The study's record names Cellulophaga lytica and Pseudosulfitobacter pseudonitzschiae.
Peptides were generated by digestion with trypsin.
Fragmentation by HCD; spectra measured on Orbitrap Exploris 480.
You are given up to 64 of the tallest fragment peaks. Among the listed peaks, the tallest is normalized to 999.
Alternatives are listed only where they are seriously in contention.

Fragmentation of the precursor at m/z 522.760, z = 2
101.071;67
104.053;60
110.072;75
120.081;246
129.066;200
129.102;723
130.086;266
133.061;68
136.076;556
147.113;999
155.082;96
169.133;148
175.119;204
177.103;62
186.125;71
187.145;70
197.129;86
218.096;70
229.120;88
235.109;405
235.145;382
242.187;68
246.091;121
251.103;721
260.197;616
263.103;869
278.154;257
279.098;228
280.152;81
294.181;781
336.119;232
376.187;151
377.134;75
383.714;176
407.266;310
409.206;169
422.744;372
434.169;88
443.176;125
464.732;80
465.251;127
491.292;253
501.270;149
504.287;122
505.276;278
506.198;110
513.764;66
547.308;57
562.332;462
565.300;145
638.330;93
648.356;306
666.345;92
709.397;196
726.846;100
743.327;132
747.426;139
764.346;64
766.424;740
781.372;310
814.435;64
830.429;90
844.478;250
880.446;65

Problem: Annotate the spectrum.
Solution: imm. F (120.081) | y1-H2O (129.102) | y1-NH3 (130.086) | imm. Y (136.076) | y1 (147.113) | a2 (251.103) | b2 (279.098) | b3 (336.119) | y7²⁺ (383.714) | y8²⁺ (465.251) | y4 (491.292) | y5 (562.332) | y6 (709.397) | y7 (766.424)

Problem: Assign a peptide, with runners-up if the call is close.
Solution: DYGFATSRK, very high
Looks chimeric with: GAAPVTADTIK, charge 2, m/z 522.29; its peaks: b2 (129.066) | y2 (260.197) | y5 (547.308) | y6 (648.356) | y7 (747.426) | y8 (844.478)